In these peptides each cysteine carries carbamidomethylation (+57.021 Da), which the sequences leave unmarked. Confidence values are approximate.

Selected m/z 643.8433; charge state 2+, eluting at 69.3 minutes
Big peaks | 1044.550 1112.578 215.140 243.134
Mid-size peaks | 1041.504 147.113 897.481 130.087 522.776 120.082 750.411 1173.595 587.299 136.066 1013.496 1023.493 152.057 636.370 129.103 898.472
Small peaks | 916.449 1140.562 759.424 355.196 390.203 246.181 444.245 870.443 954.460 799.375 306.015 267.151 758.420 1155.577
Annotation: no assignments
Top candidate: no reliable match
Observed mass: 1285.672 Da

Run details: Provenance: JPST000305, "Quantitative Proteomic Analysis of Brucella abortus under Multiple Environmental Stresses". The sample is from Brucella abortus. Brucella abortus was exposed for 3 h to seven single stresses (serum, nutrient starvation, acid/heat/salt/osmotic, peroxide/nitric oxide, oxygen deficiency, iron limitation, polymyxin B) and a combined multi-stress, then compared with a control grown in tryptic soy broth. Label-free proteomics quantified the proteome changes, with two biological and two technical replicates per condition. Recorded for this sample: strain: 104-M; material: cells. The digesting enzyme was trypsin. The peptides were measured on Q Exactive.